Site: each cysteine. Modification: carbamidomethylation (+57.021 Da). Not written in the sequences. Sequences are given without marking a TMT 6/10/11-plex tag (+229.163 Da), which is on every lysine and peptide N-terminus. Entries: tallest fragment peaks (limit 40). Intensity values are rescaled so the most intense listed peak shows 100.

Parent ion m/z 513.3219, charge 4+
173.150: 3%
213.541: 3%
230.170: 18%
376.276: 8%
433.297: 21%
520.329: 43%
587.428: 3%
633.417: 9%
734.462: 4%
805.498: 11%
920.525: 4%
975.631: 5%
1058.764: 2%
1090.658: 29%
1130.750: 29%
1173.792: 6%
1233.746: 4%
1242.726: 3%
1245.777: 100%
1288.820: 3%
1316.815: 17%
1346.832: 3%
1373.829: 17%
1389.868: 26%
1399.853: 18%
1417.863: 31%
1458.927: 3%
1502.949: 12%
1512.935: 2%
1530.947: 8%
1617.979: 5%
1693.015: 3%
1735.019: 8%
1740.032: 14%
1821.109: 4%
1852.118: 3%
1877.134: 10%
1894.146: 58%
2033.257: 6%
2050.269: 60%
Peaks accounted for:
376.276  y1 +K
433.297  y2 +G
520.329  y3 +S
633.417  y4 +L
734.462  y5 +T
805.498  y6 +A
920.525  y7 +D
587.428  b1 +K
1130.750  b4 +AKD
1245.777  b5 +D
1316.815  b6 +A
1417.863  b7 +T
1530.947  b8 +L
1617.979  b9 +S
1399.853  b7-H2O
1512.935  b8-H2O
1288.820  a6
1389.868  a7
1502.949  a8
2050.269  prec
230.170  intact tag
Suggested sequence: KAKDDATLSGK (firm)
Modifications: only the fixed ones
Calculated mass: 2049.2605 Da
Precursor error: -1.0 ppm
From protein: 28 kDa heat- and acid-stable phosphoprotein (PDAP1, Q13442)
Location: 162-172
Observed mass: 2049.258 Da

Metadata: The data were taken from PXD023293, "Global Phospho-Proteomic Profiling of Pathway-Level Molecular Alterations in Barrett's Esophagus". Taxonomy: Homo sapiens. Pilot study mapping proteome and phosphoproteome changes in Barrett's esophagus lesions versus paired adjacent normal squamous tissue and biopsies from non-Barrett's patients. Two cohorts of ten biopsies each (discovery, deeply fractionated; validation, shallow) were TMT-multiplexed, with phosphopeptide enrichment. Sample conditions: material: esophageal biopsy; multiplexed: Barrett's esophagus, paired adjacent normal and non-Barrett's control biopsies. Protease used: trypsin. Instrument = Q Exactive HF-X. Fragments with a clear isotope pattern were recalculated as singly charged ions.